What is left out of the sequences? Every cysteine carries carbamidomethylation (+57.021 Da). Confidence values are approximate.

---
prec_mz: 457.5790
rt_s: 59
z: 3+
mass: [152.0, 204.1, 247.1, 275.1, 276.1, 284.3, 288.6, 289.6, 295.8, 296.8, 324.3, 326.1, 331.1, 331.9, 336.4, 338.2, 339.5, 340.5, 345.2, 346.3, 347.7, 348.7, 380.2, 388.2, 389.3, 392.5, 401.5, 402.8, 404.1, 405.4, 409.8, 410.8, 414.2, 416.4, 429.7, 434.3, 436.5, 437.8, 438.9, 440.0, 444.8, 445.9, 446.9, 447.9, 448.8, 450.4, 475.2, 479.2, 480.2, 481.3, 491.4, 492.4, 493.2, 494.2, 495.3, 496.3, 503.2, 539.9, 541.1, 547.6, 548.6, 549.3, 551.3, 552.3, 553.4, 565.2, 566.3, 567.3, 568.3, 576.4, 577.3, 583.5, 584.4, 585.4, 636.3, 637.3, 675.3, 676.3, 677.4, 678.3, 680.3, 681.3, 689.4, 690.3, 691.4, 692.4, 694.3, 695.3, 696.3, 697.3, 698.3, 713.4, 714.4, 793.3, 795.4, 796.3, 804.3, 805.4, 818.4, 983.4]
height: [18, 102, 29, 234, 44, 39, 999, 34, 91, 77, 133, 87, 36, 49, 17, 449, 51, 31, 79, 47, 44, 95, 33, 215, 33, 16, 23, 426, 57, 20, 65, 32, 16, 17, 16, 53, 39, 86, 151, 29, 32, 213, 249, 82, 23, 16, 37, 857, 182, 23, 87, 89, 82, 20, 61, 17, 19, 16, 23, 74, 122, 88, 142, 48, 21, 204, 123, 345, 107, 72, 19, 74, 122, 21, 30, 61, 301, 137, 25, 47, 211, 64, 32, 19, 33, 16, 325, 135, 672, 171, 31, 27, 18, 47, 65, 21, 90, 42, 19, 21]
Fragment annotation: -
Candidates: not identified

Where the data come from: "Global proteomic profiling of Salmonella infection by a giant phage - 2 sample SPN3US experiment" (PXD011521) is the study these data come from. Proteolytic enzyme: trypsin. These spectra were measured on LTQ Orbitrap Velos. Low-resolution MS/MS; allow 0.5 m/z on fragment masses.